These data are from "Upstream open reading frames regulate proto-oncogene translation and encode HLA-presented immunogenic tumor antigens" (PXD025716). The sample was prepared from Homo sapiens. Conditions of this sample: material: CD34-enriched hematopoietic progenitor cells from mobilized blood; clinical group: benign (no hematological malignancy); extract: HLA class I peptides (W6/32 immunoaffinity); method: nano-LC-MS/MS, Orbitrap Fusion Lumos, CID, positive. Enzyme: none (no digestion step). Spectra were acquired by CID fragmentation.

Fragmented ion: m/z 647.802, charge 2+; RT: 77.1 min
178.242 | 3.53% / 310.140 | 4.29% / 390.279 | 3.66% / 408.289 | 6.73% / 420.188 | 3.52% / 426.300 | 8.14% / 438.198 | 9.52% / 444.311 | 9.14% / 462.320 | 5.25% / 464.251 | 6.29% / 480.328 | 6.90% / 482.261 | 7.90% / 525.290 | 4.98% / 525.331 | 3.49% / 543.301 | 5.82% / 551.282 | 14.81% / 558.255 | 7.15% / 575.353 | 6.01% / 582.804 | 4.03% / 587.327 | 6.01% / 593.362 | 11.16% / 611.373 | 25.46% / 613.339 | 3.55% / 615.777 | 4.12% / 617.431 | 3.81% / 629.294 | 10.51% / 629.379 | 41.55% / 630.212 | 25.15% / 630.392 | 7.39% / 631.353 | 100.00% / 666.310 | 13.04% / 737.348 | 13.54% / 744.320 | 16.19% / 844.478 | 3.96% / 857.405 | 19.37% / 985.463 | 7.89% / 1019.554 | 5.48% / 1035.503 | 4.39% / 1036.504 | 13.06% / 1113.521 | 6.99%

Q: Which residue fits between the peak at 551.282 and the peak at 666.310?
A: Delta = 115.028; match: aspartate (D) (residue mass 115.027).

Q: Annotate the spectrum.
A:
mz,ion
310.14,y2 +QY
438.20,y3 +Q
551.28,y4 +I
666.31,y5 +D
737.35,y6 +A
1036.50,y8 +WI
558.26,b4
629.29,b5 +A
744.32,b6 +D
857.41,b7 +I
985.46,b8 +Q
1113.52,b9 +Q
420.19,y3-H2O

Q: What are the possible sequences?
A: EEWIADIQQY - 99%

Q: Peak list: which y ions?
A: y2, y3, y4, y5, y6 and y8.